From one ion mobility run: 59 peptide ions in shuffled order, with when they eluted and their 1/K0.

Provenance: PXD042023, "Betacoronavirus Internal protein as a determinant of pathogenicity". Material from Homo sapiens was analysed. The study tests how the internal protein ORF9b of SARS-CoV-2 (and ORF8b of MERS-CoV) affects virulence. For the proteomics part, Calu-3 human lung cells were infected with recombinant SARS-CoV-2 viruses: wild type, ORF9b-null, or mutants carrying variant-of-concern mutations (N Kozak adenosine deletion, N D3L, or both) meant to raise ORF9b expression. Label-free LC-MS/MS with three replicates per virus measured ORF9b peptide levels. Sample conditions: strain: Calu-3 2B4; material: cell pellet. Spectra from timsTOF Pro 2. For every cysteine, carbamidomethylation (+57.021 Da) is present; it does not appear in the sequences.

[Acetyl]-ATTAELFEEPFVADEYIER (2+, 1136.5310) RT 55.5 min; 1/K0 = 1.283
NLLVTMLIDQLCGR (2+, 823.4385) RT 55.4 min; 1/K0 = 1.087
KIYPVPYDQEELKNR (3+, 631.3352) RT 24.7 min; 1/K0 = 0.925
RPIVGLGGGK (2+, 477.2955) RT 14.1 min; 1/K0 = 0.829
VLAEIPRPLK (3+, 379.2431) RT 28.5 min; 1/K0 = 0.773
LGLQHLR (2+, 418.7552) RT 16.1 min; 1/K0 = 0.802
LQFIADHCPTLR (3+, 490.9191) RT 31.3 min; 1/K0 = 0.816
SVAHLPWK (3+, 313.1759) RT 22.6 min; 1/K0 = 0.710
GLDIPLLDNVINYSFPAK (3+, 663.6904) RT 56.4 min; 1/K0 = 0.871
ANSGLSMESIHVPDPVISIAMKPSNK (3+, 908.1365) RT 44.0 min; 1/K0 = 1.142
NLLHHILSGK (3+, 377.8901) RT 24.3 min; 1/K0 = 0.753
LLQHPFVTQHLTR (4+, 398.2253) RT 23.4 min; 1/K0 = 0.783
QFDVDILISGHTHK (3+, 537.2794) RT 35.8 min; 1/K0 = 0.865
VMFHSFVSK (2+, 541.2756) RT 24.7 min; 1/K0 = 0.883
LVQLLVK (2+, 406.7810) RT 31.5 min; 1/K0 = 0.782
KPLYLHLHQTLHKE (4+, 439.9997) RT 15.0 min; 1/K0 = 0.749
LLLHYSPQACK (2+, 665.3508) RT 23.0 min; 1/K0 = 0.983
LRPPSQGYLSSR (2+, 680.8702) RT 20.2 min; 1/K0 = 0.968
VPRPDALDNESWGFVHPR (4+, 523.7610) RT 36.3 min; 1/K0 = 0.876
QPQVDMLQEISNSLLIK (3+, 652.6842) RT 53.0 min; 1/K0 = 0.912
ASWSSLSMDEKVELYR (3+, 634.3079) RT 38.8 min; 1/K0 = 0.927
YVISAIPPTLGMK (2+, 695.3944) RT 42.8 min; 1/K0 = 0.998
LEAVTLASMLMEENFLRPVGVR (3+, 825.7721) RT 54.6 min; 1/K0 = 1.040
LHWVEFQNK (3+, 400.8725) RT 27.3 min; 1/K0 = 0.712
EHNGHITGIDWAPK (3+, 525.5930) RT 23.7 min; 1/K0 = 0.848
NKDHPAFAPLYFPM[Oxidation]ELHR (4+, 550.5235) RT 36.4 min; 1/K0 = 0.896
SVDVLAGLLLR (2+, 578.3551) RT 50.3 min; 1/K0 = 0.951
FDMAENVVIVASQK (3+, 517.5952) RT 41.0 min; 1/K0 = 0.815
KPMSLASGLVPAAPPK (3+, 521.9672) RT 32.4 min; 1/K0 = 0.879
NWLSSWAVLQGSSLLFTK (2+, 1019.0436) RT 55.6 min; 1/K0 = 1.221
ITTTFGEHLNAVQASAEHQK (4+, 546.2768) RT 26.1 min; 1/K0 = 0.879
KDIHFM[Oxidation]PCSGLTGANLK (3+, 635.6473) RT 27.5 min; 1/K0 = 0.868
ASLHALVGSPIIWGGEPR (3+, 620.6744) RT 41.9 min; 1/K0 = 0.963
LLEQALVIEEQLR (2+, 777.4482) RT 46.1 min; 1/K0 = 1.128
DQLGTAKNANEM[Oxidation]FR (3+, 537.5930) RT 36.4 min; 1/K0 = 0.846
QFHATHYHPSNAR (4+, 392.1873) RT 4.1 min; 1/K0 = 0.739
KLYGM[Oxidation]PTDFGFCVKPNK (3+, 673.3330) RT 31.6 min; 1/K0 = 0.937
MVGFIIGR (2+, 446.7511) RT 37.6 min; 1/K0 = 0.816
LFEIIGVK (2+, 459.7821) RT 41.2 min; 1/K0 = 0.816
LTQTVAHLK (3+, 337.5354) RT 13.4 min; 1/K0 = 0.702
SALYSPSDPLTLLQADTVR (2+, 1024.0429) RT 49.5 min; 1/K0 = 1.215
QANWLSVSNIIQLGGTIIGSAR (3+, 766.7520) RT 57.1 min; 1/K0 = 1.013
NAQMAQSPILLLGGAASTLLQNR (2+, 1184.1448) RT 54.6 min; 1/K0 = 1.310
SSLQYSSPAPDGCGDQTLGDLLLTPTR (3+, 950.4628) RT 47.2 min; 1/K0 = 1.147
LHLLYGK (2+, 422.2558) RT 21.3 min; 1/K0 = 0.810
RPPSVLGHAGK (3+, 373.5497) RT 8.7 min; 1/K0 = 0.730
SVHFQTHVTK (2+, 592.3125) RT 10.4 min; 1/K0 = 0.914
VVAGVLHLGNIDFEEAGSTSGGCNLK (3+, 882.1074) RT 42.6 min; 1/K0 = 1.131
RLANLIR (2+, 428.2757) RT 16.4 min; 1/K0 = 0.803
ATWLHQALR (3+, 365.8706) RT 22.8 min; 1/K0 = 0.738
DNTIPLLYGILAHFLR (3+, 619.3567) RT 50.6 min; 1/K0 = 0.847
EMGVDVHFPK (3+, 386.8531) RT 30.6 min; 1/K0 = 0.742
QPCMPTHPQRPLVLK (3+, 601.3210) RT 22.9 min; 1/K0 = 0.867
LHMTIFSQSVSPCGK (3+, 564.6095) RT 33.7 min; 1/K0 = 0.797
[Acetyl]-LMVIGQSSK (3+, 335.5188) RT 15.5 min; 1/K0 = 0.694
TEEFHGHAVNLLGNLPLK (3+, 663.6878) RT 38.6 min; 1/K0 = 0.902
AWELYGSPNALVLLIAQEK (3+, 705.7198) RT 54.5 min; 1/K0 = 0.983
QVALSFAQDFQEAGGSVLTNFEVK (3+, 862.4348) RT 52.9 min; 1/K0 = 1.111
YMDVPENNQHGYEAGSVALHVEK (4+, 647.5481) RT 29.7 min; 1/K0 = 0.952